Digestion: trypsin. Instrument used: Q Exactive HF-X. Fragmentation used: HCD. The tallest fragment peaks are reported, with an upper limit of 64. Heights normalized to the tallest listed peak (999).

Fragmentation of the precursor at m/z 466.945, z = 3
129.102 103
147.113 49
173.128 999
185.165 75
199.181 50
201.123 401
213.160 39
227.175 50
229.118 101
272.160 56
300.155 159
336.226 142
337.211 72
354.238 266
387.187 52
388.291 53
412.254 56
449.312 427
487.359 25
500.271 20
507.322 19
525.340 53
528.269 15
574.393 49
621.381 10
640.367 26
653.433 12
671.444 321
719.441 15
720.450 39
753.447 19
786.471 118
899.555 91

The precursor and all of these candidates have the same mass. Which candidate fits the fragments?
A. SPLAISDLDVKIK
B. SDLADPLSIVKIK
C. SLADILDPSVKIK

Option C. Matched b and y ions: 3 for A, 5 for B and 12 for C.

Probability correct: 99%
Fragment matches:
- a2, 173.128
- b2, 201.123
- y6, 671.444
- internal LAD, 300.155
- y6^2, 336.226
- y7, 786.471
- y1-H2O, 129.102
- internal DI, 229.118
- y8, 899.555
- internal PSVK, 412.254
- b3, 272.160
- y3, 388.291
- internal PSVKI, 525.340
- b4, 387.187
- internal IL, 227.175
- internal IL-CO, 199.181
- y5, 574.393
- y1, 147.113
- y4, 487.359
- b5, 500.271
- y6-H2O, 653.433